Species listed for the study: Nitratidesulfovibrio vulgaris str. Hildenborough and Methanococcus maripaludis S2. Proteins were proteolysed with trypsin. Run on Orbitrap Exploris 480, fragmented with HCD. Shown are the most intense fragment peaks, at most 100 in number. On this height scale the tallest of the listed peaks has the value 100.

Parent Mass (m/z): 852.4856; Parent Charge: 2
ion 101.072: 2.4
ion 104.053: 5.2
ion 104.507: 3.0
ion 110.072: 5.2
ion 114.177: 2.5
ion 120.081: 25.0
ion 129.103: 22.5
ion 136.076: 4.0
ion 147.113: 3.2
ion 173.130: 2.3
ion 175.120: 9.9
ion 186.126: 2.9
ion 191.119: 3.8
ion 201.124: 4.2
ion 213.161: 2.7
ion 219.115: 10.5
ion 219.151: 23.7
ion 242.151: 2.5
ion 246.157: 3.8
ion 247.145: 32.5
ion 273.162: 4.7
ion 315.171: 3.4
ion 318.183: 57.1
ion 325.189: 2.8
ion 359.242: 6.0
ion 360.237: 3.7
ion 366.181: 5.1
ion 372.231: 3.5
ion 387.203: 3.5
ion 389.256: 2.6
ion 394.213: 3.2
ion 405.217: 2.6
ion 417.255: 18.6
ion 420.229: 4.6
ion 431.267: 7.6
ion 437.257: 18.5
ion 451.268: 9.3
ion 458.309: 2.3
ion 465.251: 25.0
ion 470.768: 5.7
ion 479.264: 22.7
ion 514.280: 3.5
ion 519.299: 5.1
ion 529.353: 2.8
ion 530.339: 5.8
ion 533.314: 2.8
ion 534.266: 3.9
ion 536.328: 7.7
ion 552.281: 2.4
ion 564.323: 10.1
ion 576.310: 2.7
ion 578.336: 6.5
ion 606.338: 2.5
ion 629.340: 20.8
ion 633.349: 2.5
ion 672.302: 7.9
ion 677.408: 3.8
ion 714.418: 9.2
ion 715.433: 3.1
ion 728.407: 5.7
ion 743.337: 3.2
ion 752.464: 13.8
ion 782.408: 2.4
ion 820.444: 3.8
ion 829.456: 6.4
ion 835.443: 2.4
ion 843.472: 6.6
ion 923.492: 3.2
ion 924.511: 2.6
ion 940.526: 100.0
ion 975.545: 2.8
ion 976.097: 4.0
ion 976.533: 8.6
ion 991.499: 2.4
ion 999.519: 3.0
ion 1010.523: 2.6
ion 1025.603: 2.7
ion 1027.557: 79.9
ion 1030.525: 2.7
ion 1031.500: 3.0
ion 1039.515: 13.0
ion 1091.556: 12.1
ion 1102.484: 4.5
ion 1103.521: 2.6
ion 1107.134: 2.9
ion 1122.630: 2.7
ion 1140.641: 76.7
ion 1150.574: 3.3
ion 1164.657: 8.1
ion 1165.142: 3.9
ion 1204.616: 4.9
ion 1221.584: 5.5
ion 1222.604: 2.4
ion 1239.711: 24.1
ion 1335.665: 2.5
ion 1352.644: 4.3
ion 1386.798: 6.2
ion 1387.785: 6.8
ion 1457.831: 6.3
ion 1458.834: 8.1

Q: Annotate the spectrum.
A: 175.120 [y1] | 246.157 [y2] | 359.242 [y3] | 458.309 [y4] | 529.353 [y5] | 843.472 [y8] | 940.526 [y9] | 470.768 [y9(2+)] | 1027.557 [y10] | 514.280 [y10(2+)] | 1140.641 [y11] | 1239.711 [y12] | 1457.831 [y14] | 247.145 [b2] | 318.183 [b3] | 465.251 [b4] | 564.323 [b5] | 677.408 [b6] | 923.492 [y9-17] | 1010.523 [y10-17] | 1122.630 [y11-18] | 219.151 [a2] | 437.257 [a4] | 536.328 [a5] | 173.130 [internal LS-28] | 191.119 [internal AF-28] | 201.124 [internal LS] | 213.161 [internal VL] | 219.115 [internal AF] | 417.255 [internal VAFV] | 431.267 [internal AFVL] | 101.072 [imm(Q)] | 120.081 [imm(F)] | 1458.834 [y14 isotope]

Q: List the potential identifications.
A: FVAFVLSPEGQAVLAR
Conf.: near certain

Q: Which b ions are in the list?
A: b2, b3, b4, b5 and b6.

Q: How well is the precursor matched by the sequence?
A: The m/z calculates to 852.4776, so the error is +9.4 ppm.

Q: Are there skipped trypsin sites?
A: Zero missed sites.

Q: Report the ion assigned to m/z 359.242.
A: The ion y3 accounts for m/z 359.242: the last 3 residues (LAR), charge 1+.